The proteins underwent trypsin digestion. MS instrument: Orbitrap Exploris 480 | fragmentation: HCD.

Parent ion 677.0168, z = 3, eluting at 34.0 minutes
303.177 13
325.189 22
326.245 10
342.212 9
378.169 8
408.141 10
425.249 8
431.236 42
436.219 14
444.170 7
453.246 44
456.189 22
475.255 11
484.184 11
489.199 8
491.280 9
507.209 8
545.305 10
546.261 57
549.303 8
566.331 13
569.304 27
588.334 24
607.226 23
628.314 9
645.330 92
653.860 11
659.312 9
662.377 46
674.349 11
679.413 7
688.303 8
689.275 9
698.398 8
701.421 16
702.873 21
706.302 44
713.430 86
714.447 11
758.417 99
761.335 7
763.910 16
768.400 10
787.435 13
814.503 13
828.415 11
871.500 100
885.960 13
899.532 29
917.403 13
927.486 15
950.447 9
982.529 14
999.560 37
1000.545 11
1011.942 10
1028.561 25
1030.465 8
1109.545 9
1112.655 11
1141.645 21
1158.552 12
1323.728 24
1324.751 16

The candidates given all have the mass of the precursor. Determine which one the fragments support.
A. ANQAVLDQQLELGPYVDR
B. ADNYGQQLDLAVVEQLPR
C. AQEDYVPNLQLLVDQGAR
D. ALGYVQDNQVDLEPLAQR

Choose C, AQEDYVPNLQLLVDQGAR. b and y ions matched: 0 for A, 0 for B, 16 for C and 1 for D.

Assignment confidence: 0.99
Peak annotations: y3 303.177, PNL internal 325.189, LLV internal 326.245, DYV internal 378.169, EDY internal 408.141, y4 431.236, b4 444.170, PNLQ internal 453.246, y9-H2O++ 491.280, EDYV internal 507.209, y5 546.261, PNLQL internal 566.331, b5 607.226, y6-NH3 628.314, y6 645.330, y12-NH3++ 653.860, y12++ 662.377, PNLQLL internal 679.413, b6-H2O 688.303, b6-NH3 689.275, b6 706.302, y7 758.417, y8 871.500, b8 917.403, y9-NH3 982.529, y9 999.560, b9 1030.465, y10 1112.655, b10 1158.552, y12 1323.728